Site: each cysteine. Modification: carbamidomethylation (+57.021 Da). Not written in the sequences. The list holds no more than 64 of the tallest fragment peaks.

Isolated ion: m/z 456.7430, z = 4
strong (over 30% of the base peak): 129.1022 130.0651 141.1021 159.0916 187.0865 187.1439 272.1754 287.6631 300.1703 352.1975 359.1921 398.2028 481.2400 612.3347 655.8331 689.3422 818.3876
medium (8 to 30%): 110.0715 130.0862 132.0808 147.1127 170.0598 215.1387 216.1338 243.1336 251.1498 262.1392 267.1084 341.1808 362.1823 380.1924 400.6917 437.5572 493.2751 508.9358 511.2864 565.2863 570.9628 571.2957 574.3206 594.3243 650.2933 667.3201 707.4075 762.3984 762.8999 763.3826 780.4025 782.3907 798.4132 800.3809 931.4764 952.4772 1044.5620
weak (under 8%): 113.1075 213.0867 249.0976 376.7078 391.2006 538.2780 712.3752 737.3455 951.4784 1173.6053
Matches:
- LWTIHELLQ[Deamidated]DSKPDK, probability 99%
Bond coverage: 13 of 14
Protein match: Coiled-coil domain-containing protein 107 (CCDC107, Q8WV48)
Location: 153-167
Order not fixed by the main ion series: S11-K12
Labelled peaks: [(359.1921, "y3"), (272.1754, "a2"), (129.1022, "y1-H2O"), (159.0916, "W immonium"), (655.8331, "y11++"), (287.6631, "y5++"), (352.1975, "internal TIH"), (300.1703, "b2"), (481.2400, "internal TIHE"), (187.1439, "internal TI-CO"), (689.3422, "y6"), (818.3876, "y7"), (267.1084, "internal HE"), (110.0715, "H immonium"), (437.5572, "y11+++"), (780.4025, "b6"), (574.3206, "y5"), (380.1924, "internal IHE"), (147.1127, "y1"), (508.9358, "y13+++"), (243.1336, "internal EL"), (800.3809, "y7-H2O"), (130.0862, "y1-NH3"), (571.2957, "y14+++ iso1"), (931.4764, "y8"), (216.1338, "internal SK"), (215.1387, "internal TI"), (251.1498, "internal IH"), (262.1392, "y2"), (341.1808, "y3-H2O"), (362.1823, "internal IHE-H2O"), (493.2751, "internal IHEL"), (762.8999, "y13++"), (570.9628, "y14+++"), (1044.5620, "y9"), (400.6917, "y7-H2O++"), (762.3984, "b6-H2O"), (538.2780, "internal WTIH"), (1173.6053, "y10"), (712.3752, "y12++"), (249.0976, "internal HE-H2O"), (213.0867, "internal PD")]

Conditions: The origin of the sample is Homo sapiens. The peptides come from proteins digested with trypsin. The method of fragmentation was HCD.